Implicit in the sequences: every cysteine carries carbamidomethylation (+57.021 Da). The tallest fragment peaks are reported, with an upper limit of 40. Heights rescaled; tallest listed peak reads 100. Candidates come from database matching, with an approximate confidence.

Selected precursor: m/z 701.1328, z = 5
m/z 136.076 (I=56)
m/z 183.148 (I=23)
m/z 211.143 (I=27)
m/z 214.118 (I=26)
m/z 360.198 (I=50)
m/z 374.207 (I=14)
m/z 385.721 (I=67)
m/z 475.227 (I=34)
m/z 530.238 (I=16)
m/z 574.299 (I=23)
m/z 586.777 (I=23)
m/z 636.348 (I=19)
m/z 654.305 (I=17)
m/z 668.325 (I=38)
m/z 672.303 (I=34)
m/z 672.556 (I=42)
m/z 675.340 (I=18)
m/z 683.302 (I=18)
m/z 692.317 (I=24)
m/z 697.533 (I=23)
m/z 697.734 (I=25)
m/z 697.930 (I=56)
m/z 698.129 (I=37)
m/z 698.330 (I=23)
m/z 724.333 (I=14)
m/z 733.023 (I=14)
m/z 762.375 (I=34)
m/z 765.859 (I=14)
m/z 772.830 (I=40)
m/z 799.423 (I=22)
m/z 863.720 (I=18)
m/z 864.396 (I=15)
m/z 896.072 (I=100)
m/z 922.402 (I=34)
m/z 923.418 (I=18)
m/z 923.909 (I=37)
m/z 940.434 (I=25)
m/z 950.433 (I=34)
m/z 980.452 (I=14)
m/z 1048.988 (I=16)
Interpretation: QWKPLYPDDYVHISSKPCDLHCSTVDGQR
Match confidence: 0.99
Elemental formula: C153H229N43O48S2
Calculated mass: 3500.6242 Da
Share of listed intensity explained: 69%
Bond coverage: 15 of 28
Taxon: Mus musculus
Observed mass: 3500.628 Da
Cleavage: one end was not made by the enzyme
Fragment matches:
m/z 136.076 (I=56) [immonium Y]
m/z 183.148 (I=23) [int PL-CO]
m/z 211.143 (I=27) [int PL]
m/z 214.118 (I=26) [?]
m/z 360.198 (I=50) [y3]
m/z 374.207 (I=14) [int PLY]
m/z 385.721 (I=67) [?]
m/z 475.227 (I=34) [y4]
m/z 530.238 (I=16) [y9^2]
m/z 574.299 (I=23) [y5]
m/z 586.777 (I=23) [y10^2]
m/z 636.348 (I=19) [b5-NH3]
m/z 654.305 (I=17) [?]
m/z 668.325 (I=38) [?]
m/z 672.303 (I=34) [?]
m/z 672.556 (I=42) [?]
m/z 675.340 (I=18) [y6]
m/z 683.302 (I=18) [?]
m/z 692.317 (I=24) [?]
m/z 697.533 (I=23) [precursor-H2O^5]
m/z 697.734 (I=25) [precursor-NH3^5]
m/z 697.930 (I=56) [precursor-NH3^5 13C]
m/z 698.129 (I=37) [precursor-NH3^5 13C2]
m/z 698.330 (I=23) [precursor-NH3^5 13C3]
m/z 724.333 (I=14) [?]
m/z 733.023 (I=14) [?]
m/z 762.375 (I=34) [y7]
m/z 765.859 (I=14) [?]
m/z 772.830 (I=40) [y13^2]
m/z 799.423 (I=22) [b6-NH3]
m/z 863.720 (I=18) [y22^3]
m/z 864.396 (I=15) [?]
m/z 896.072 (I=100) [y23^3]
m/z 922.402 (I=34) [y8]
m/z 923.418 (I=18) [?]
m/z 923.909 (I=37) [y16^2]
m/z 940.434 (I=25) [?]
m/z 950.433 (I=34) [y24^3]
m/z 980.452 (I=14) [y17^2]
m/z 1048.988 (I=16) [y18^2]

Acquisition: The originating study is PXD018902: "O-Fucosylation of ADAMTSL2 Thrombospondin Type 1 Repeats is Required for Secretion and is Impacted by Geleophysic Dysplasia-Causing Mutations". The sample was taken from Mus musculus. Conditions of this sample: strain: HEK293T (expression host); material: purified recombinant ADAMTSL2-Myc-6xHis protein. Peptides were generated by digestion with trypsin. The instrument in this experiment was Q Exactive; ions were fragmented by HCD.